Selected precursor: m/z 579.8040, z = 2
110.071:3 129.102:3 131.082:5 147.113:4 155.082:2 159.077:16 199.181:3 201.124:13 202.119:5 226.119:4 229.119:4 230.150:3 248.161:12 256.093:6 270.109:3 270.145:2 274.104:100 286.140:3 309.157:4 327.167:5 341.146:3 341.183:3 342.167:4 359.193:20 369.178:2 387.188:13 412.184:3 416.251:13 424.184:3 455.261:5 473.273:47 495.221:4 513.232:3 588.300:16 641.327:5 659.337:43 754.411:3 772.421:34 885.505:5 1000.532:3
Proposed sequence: TGDIIADGPATK, probability 99%
Modifications: none; Formula: C49H83N13O19; Cleavages seen: 9 of 11; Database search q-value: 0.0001; Measured neutral mass: 1157.593 Da; Residues the ladder does not order: T1-G2, P9-A10
Explained peaks: 129.102 (y1-18); 131.082 (a2); 147.113 (y1); 155.082 (internal-GP); 159.077 (b2); 201.124 (internal-DI-28); 226.119 (internal-GPA); 229.119 (internal-DI); 230.150 (y2-18); 248.161 (y2); 256.093 (b3-18); 270.109 (internal-DGP); 270.145 (internal-PAT); 274.104 (b3); 286.140 (y6-17(2+)); 327.167 (internal-GPAT); 341.146 (internal-ADGP); 359.193 (a4); 369.178 (b4-18); 387.188 (b4); 416.251 (y4); 455.261 (y5-18); 473.273 (y5); 588.300 (y6); 641.327 (y7-18); 659.337 (y7); 754.411 (y8-18); 772.421 (y8); 885.505 (y9); 1000.532 (y10)

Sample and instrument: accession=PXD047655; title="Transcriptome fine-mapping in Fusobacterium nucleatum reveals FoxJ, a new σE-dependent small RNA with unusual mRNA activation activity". This sample is of Fusobacterium nucleatum subsp. nucleatum ATCC 23726 origin. The digesting enzyme was trypsin. Peptides were fragmented with HCD and the spectra were recorded on Orbitrap Fusion.